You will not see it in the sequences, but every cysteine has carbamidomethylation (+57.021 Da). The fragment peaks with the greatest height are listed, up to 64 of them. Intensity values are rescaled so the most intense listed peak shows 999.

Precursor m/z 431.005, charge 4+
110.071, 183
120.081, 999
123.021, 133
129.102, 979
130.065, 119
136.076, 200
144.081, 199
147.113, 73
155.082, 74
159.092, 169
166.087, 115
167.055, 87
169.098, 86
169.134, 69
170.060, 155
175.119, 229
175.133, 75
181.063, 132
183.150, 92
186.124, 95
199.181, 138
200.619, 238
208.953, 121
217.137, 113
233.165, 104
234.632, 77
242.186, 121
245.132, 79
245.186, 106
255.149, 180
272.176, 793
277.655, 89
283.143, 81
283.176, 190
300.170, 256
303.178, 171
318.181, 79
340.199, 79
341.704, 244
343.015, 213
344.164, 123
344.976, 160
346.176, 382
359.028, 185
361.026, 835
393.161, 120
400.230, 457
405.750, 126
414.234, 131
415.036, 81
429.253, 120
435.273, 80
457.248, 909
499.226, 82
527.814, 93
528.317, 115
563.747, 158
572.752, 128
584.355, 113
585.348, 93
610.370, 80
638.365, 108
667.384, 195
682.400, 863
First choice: M(ox)LT(-h2o)LPLMLKPGKPAGR (probable, 85%)
Chemical formula: C78H137N21O18S2; Theoretical neutral mass: 1719.9892 Da; Cleavages seen: 10 of 15; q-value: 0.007; Taxon: Bos taurus; Measured neutral mass: 1719.991 Da; Stretches of unproven order: M1-T3, M7-L8, G11-K12, A14-G15
Matched peaks: 175.119 (y_1 +R), 303.178 (y_3 +AG), 400.230 (y_4 +P), 200.619 (y_4^2+), 585.348 (y_6 +GK), 682.400 (y_7 +P), 341.704 (y_7^2+), 405.750 (y_8^2+ +K), 527.814 (y_10^2+ +ML), 584.355 (y_11^2+ +L), 344.164 (b_3 +M(ox)LT(-h2o)), 457.248 (b_4 +L), 667.384 (b_6 +PL), 429.253 (a_4), 283.176 (KPG internal), 528.317 (y_10^2+ isotope)

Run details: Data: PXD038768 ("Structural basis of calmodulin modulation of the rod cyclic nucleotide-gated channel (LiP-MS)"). The analysed material came from Bos taurus. The protein sample was treated with trypsin for digestion. Instrument: Orbitrap Exploris 480 (fragmentation by HCD).